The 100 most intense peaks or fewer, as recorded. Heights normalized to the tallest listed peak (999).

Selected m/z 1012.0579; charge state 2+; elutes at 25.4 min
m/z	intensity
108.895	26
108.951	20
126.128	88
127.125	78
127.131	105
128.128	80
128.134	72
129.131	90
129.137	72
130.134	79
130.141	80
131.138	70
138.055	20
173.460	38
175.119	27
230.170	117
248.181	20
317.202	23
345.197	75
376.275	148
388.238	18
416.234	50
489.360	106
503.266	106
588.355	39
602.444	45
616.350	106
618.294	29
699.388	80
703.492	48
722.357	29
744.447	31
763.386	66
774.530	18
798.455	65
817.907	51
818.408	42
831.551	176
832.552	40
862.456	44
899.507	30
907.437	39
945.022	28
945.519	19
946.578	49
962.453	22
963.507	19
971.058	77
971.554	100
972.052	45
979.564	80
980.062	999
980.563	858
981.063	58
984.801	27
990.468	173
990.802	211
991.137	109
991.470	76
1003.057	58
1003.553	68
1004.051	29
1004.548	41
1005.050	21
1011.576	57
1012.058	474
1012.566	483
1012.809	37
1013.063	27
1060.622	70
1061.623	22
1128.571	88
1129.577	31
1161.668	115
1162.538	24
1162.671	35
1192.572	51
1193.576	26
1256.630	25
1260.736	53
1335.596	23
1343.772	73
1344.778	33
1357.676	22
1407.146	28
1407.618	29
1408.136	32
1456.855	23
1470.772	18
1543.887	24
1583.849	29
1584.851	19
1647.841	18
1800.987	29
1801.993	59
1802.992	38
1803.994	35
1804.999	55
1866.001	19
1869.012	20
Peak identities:
m/z 376.275: y1
m/z 489.360: y2
m/z 602.444: y3
m/z 703.492: y4
m/z 774.530: y5
m/z 831.551: y6
m/z 946.578: y7
m/z 1060.622: y8
m/z 1161.668: y9
m/z 1260.736: y10
m/z 345.197: b1
m/z 416.234: b2
m/z 503.266: b3
m/z 616.350: b4
m/z 763.386: b5
m/z 862.456: b6
m/z 963.507: b7
m/z 1192.572: b9
m/z 1647.841: b14
m/z 1343.772: y11-CH4SO
m/z 1456.855: y12-CH4SO
m/z 1543.887: y13-CH4SO
m/z 699.388: b5-CH4SO
m/z 798.455: b6-CH4SO
m/z 899.507: b7-CH4SO
m/z 1128.571: b9-CH4SO
m/z 1256.630: b11-CH4SO
m/z 1357.676: b12-CH4SO
m/z 1470.772: b13-CH4SO
m/z 1583.849: b14-CH4SO
m/z 317.202: a1
m/z 388.238: a2
m/z 588.355: a4
m/z 980.062: precursor-CH4SO^2+
m/z 1003.057: precursor-H2O^2+
m/z 1012.058: precursor^2+
m/z 230.170: cleaved tag
m/z 126.128: tag reporter
m/z 127.125: tag reporter
m/z 127.131: tag reporter
m/z 128.128: tag reporter
m/z 128.134: tag reporter
m/z 129.131: tag reporter
m/z 129.137: tag reporter
m/z 130.134: tag reporter
m/z 130.141: tag reporter
m/z 131.138: tag reporter
m/z 832.552: y6 iso1
m/z 980.563: precursor-CH4SO^2+ iso1
m/z 981.063: precursor-CH4SO^2+ iso2
m/z 1003.553: precursor-H2O^2+ iso1
m/z 1004.051: precursor-H2O^2+ iso2
m/z 1004.548: precursor-H2O^2+ iso3
m/z 1012.566: precursor^2+ iso1
m/z 1013.063: precursor^2+ iso2
m/z 1061.623: y8 iso1
m/z 1129.577: b9-CH4SO iso1
m/z 1162.671: y9 iso1
m/z 1193.576: b9 iso1
m/z 1344.778: y11-CH4SO iso1
m/z 1584.851: b14-CH4SO iso1
Interpretation: (+229.16)-DASLM(+15.99)VTNDGATILK(+229.16) (confidence 99%)
PTMs: a TMT 6/10/11-plex tag on the N-terminus, oxidation on M5 and a TMT 6/10/11-plex tag on K15 | Error: -3.0 ppm | Share of listed intensity explained: 77% | Protein match: T-complex protein 1 subunit beta (CCT2, P78371) | Protein's organism: Homo sapiens | Residues the ladder does not order: none

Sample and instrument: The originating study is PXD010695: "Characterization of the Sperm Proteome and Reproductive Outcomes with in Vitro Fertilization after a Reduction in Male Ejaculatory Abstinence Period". Organism of origin: Homo sapiens. Sample details: material: sperm from semen; clinical group: normal. Peptides were produced with trypsin as the protease. Instrument: Orbitrap Fusion, HCD.